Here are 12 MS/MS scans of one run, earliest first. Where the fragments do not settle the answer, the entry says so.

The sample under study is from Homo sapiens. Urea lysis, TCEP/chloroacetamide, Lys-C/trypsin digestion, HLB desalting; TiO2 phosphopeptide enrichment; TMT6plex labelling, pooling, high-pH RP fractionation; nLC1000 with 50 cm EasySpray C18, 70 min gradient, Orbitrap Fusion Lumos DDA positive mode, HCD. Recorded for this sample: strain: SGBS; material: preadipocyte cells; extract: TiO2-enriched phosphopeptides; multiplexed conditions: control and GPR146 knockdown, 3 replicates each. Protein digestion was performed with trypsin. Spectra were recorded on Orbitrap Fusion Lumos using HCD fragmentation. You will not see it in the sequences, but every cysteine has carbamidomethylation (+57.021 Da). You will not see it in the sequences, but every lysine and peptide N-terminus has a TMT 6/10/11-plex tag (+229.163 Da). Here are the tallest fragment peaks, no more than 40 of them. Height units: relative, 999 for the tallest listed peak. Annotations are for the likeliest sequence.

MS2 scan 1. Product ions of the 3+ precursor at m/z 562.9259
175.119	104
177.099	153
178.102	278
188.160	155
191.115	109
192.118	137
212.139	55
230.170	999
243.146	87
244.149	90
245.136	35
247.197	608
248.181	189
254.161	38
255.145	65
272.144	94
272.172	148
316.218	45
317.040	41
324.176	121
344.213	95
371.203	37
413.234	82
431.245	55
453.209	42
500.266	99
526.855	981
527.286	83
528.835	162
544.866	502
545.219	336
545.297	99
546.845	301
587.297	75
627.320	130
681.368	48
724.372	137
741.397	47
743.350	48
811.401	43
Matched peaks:
ion	m/z
y(1)	175.119
y(2)	272.172
y(6)	741.397
y(6)++	371.203
b(1)	344.213
b(2)	431.245
y(2)-H2O	254.161
y(2)-NH3	255.145
y(5)-NH3	627.320
y(6)-NH3	724.372
y(7)-NH3	811.401
b(2)-H2O	413.234
b(3)-H3PO4	500.266
b(4)-H3PO4	587.297
a(1)	316.218
tag ion	230.170
Rank 1: NSS(+79.97)SSSSPSERPR
Confidence in the match: 30%
Competing matches: NSSS(+79.97)SSSPSERPR (30%); NSSSS(+79.97)SSPSERPR (15%); NSSSSS(+79.97)SPSERPR (15%)
Localization is not certain.

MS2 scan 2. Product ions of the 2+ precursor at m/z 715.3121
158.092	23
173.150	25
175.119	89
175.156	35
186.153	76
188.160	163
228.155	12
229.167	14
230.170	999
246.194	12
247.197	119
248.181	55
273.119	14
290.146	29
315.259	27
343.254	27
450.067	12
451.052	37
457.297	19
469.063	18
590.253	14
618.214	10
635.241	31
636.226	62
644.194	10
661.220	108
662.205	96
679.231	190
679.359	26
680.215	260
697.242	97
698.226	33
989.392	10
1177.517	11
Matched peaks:
ion	m/z
y(1)	175.119
y(2)	290.146
y(5)	590.253
b(1)	343.254
b(2)	457.297
y(1)-NH3	158.092
y(2)-NH3	273.119
y(9)-H3PO4	989.392
a(1)	315.259
tag ion	230.170
Rank 1: LNS(+79.97)SENGEDR
Confidence in the match: 45%
Competing matches: LNSS(+79.97)ENGEDR (45%)
Localization is not certain.

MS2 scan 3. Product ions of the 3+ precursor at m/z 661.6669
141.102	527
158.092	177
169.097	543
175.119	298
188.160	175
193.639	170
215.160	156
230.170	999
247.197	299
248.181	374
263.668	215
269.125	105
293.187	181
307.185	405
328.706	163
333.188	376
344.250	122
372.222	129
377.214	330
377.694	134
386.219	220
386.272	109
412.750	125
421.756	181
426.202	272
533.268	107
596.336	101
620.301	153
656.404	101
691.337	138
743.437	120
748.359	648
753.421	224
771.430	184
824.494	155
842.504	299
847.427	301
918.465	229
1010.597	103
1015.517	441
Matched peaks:
ion	m/z
y(1)	175.119
y(3)	333.188
y(5)	533.268
y(6)	620.301
y(7)	691.337
y(8)	748.359
y(9)	847.427
y(10)	918.465
y(11)	1015.517
b(1)	386.272
b(1)++	193.639
y(1)-NH3	158.092
b(3)-H3PO4++	263.668
b(4)-H3PO4++	307.185
b(6)-H3PO4	771.430
b(6)-H3PO4++	386.219
b(6)-H2O++	426.202
int(PA-CO)	141.102
int(PA)	169.097
tag ion	230.170
Rank 1: RAS(+79.97)SASVPAVGASAEGTR
Confidence in the match: 80%
Competing matches: RASS(+79.97)ASVPAVGASAEGTR (15%)
Localization is not certain.

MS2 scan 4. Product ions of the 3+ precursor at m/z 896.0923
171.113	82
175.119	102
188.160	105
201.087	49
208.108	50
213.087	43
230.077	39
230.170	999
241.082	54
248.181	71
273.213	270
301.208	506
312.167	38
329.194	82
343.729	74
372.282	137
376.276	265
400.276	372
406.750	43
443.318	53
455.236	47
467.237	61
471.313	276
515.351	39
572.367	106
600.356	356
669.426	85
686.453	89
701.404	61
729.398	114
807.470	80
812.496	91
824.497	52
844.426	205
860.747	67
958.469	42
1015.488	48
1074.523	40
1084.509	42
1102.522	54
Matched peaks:
ion	m/z
y(1)	376.276
y(4)	686.453
y(4)++	343.729
b(1)	301.208
b(2)	400.276
b(3)	471.313
b(4)	600.356
b(5)	729.398
b(6)	844.426
b(7)	958.469
b(8)	1015.488
b(9)	1102.522
y(2)-NH3	515.351
y(3)-NH3	572.367
y(4)-NH3	669.426
b(9)-H2O	1084.509
a(1)	273.213
a(2)	372.282
a(3)	443.318
a(5)	701.404
a(9)	1074.523
int(VA)	171.113
int(AE)	201.087
int(DN)	230.077
tag ion	230.170
Rank 1: AVAEEDNGSIGEETDSS(+79.97)PGRK
Confidence in the match: 50%
Competing matches: AVAEEDNGSIGEET(+79.97)DSSPGRK (20%); AVAEEDNGSIGEETDS(+79.97)SPGRK (20%)
Localization is not certain.

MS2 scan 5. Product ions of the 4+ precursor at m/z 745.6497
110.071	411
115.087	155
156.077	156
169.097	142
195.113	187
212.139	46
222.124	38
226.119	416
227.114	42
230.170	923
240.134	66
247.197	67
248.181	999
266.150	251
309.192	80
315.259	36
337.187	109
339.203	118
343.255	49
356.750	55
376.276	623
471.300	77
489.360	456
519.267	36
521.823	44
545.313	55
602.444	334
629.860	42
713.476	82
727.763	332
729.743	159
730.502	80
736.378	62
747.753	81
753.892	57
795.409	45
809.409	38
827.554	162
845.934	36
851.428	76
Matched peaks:
ion	m/z
y(1)	376.276
y(2)	489.360
y(3)	602.444
y(4)	730.502
y(5)	827.554
b(9)++	753.892
y(4)-NH3	713.476
b(4)-H2O++	471.300
b(10)-H2O++	809.409
int(PAA)	240.134
int(PPA)	266.150
int(PPAA)	337.187
int(PQL)	339.203
tag ion	230.170
Rank 1: KRESESESDET(+79.97)PPAAPQLIK
Confidence in the match: 60%
Competing matches: KRES(+79.97)ESESDETPPAAPQLIK (20%); KRESESES(+79.97)DETPPAAPQLIK (5%)
Localization is not certain.

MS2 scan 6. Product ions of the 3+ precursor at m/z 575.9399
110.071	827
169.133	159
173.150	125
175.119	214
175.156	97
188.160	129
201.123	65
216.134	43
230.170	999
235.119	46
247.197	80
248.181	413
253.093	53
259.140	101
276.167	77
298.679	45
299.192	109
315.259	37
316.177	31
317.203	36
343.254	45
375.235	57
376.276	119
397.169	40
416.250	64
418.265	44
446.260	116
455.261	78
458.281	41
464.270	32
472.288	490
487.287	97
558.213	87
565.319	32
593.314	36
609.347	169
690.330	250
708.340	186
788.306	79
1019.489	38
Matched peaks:
ion	m/z
y(1)	175.119
y(2)	276.167
y(3)	375.235
y(4)	472.288
y(5)	609.347
b(1)	317.203
b(2)	464.270
b(3)	593.314
b(4)	708.340
y(2)-NH3	259.140
y(4)-NH3	455.261
b(2)-H2O	446.260
b(4)-H2O	690.330
b(7)-H3PO4	1019.489
a(3)	565.319
int(VT)	201.123
int(HP)	235.119
int(DH)	253.093
imm. H	110.071
tag ion	230.170
Rank 1: SFEDLT(+79.97)DHPVTR
Confidence in the match: 95%

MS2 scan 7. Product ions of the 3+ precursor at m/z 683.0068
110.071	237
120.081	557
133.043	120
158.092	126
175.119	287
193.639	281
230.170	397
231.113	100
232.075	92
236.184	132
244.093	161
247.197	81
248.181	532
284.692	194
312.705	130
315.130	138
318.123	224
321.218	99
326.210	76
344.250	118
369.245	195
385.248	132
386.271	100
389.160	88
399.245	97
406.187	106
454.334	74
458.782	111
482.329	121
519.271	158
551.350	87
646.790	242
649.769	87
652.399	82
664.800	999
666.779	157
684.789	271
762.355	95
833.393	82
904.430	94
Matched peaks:
ion	m/z
y(1)	175.119
y(3)	406.187
y(4)	519.271
y(6)	762.355
y(7)	833.393
y(8)	904.430
b(1)	386.271
b(1)++	193.639
y(1)-NH3	158.092
y(2)-NH3	318.123
y(3)-NH3	389.160
b(2)-NH3	482.329
b(3)-H3PO4++	284.692
b(5)-H3PO4++	399.245
int(ANE)	315.130
imm. F	120.081
imm. C(cam)	133.043
tag ion	230.170
Rank 1: RLS(+79.97)TQFTAANELACR
Confidence in the match: 95%

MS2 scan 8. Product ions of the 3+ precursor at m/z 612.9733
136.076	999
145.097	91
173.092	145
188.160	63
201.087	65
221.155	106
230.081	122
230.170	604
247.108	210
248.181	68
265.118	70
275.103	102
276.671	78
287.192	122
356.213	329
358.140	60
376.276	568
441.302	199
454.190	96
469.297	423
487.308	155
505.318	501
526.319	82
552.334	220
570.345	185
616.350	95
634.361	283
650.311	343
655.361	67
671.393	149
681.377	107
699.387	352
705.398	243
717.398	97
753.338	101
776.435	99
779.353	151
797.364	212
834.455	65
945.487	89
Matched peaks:
ion	m/z
y(1)	376.276
y(2)	505.318
y(3)	634.361
y(4)	705.398
y(5)	776.435
b(1)	287.192
b(2)	454.190
b(5)	797.364
y(2)-H2O	487.308
y(3)-H2O	616.350
b(2)-H3PO4	356.213
b(3)-H3PO4	469.297
b(4)-H3PO4	570.345
b(4)-H2O	650.311
b(5)-H3PO4	699.387
b(5)-H2O	779.353
int(TA-CO)	145.097
int(TA)	173.092
int(AE)	201.087
int(YT-H2O)	247.108
int(YT)	265.118
imm. Y	136.076
tag ion	230.170
Rank 1: GS(+79.97)ITEYTAAEEK
Confidence in the match: 99%

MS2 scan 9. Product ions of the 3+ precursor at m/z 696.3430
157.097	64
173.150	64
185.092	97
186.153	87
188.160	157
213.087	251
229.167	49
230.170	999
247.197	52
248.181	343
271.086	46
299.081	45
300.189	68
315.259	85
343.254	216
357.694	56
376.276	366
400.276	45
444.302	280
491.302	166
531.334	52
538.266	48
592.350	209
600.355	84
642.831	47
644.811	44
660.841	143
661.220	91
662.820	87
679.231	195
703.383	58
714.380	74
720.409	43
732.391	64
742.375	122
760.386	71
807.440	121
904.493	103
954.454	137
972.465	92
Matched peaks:
ion	m/z
y(1)	376.276
y(2)	491.302
y(3)	592.350
y(4)	720.409
y(5)	807.440
y(6)	904.493
b(1)	343.254
b(2)	444.302
b(3)	531.334
y(4)-NH3	703.383
b(4)-H3PO4	600.355
b(5)-H3PO4	760.386
b(7)-H3PO4	972.465
a(1)	315.259
tag ion	230.170
Rank 1: LTSS(+79.97)CPDLPSQTDK
Confidence in the match: 95%

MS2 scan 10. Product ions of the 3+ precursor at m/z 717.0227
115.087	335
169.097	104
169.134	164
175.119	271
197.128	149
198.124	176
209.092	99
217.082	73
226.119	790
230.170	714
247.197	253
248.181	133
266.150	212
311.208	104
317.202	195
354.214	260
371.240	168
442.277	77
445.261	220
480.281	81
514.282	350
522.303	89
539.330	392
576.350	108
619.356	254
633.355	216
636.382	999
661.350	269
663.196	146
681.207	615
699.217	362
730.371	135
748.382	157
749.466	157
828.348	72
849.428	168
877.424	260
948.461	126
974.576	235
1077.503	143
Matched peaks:
ion	m/z
y(1)	175.119
y(3)	371.240
y(4)	442.277
y(5)	539.330
y(6)	636.382
y(7)	749.466
y(9)	974.576
b(1)	317.202
b(2)	445.261
y(3)-NH3	354.214
y(5)-NH3	522.303
y(6)-NH3	619.356
b(3)-H3PO4	514.282
b(4)-H3PO4	661.350
b(5)-H3PO4	748.382
b(5)-H2O	828.348
b(6)-H3PO4	877.424
b(7)-H3PO4	948.461
b(8)-H3PO4	1077.503
int(PA)	169.097
int(PV-CO)	169.134
int(PV)	197.128
int(PQ-CO)	198.124
int(SE)	217.082
int(PQ)	226.119
int(PPA)	266.150
tag ion	230.170
Rank 1: SQS(+79.97)FSEAEPQLPPAPVR
Confidence in the match: 95%

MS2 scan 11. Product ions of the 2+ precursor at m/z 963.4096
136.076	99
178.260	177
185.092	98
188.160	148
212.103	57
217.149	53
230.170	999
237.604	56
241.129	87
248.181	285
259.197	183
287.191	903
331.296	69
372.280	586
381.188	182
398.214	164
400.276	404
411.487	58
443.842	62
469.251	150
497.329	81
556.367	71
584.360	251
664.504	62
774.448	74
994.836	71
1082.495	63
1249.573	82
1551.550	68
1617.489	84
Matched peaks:
ion	m/z
b(1)	287.191
b(2)	400.276
b(3)	497.329
b(4)	584.360
y(4)-H3PO4	398.214
y(5)-H3PO4	469.251
a(1)	259.197
a(2)	372.280
a(4)	556.367
int(PS)	185.092
imm. Y	136.076
tag ion	230.170
Rank 1: GLPSPYNM(+15.99)SS(+79.97)APGS(+79.97)R
Confidence in the match: 40%
Competing matches: GLPSPY(+79.97)NM(+15.99)SSAPGS(+79.97)R (30%); GLPSPYNM(+15.99)S(+79.97)SAPGS(+79.97)R (20%)
Localization is not certain.

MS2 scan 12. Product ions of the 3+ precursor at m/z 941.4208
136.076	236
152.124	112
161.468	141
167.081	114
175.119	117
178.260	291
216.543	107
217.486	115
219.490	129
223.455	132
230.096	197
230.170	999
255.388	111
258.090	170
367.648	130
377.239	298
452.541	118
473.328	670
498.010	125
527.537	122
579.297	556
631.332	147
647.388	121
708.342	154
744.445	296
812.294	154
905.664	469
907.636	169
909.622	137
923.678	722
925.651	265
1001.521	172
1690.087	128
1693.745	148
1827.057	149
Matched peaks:
ion	m/z
y(2)	473.328
y(4)	647.388
y(5)	744.445
y(7)	1001.521
b(1)	377.239
b(3)	579.297
b(4)	708.342
tag ion	230.170
Rank 1: FSDEGDSDSALDSVS(+79.97)PCPSSPK
Confidence in the match: 35%
Competing matches: FSDEGDS(+79.97)DSALDSVSPCPSSPK (35%); FSDEGDSDS(+79.97)ALDSVSPCPSSPK (15%); FSDEGDSDSALDS(+79.97)VSPCPSSPK (5%)
Localization is not certain.